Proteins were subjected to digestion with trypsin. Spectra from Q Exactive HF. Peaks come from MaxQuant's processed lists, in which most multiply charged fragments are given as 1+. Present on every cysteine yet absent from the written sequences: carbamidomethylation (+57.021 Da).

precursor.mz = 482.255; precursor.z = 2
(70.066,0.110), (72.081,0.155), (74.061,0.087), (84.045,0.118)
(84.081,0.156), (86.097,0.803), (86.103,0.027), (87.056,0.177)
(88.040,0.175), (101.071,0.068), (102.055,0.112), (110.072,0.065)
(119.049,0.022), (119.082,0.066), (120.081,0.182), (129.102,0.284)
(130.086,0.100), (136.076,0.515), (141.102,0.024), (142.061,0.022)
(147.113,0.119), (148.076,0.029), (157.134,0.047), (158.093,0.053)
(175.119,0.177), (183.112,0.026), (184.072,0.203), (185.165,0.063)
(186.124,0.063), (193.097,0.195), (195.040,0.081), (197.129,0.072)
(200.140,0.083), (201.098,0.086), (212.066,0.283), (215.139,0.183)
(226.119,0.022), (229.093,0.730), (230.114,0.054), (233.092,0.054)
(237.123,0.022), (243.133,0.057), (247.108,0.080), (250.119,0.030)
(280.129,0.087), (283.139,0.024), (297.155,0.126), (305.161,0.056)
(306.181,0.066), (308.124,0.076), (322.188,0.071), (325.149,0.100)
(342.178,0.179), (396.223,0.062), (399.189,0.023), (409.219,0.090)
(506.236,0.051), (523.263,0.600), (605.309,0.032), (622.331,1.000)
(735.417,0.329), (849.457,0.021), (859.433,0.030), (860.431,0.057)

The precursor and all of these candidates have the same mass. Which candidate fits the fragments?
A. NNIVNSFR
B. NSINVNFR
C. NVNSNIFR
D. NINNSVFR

Choose A, NNIVNSFR.

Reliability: almost certain
Marked peaks:
- 175.119: y1
- 322.188: y2
- 409.219: y3
- 523.263: y4
- 622.331: y5
- 735.417: y6
- 849.457: y7
- 229.093: b2
- 342.178: b3
- 158.093: y1-17
- 305.161: y2-17
- 506.236: y4-17
- 605.309: y5-17
- 212.066: b2-17
- 325.149: b3-17
- 87.056: a1
- 201.098: a2
- 72.081: imm. V
- 86.097: imm. L/I
- 120.081: imm. F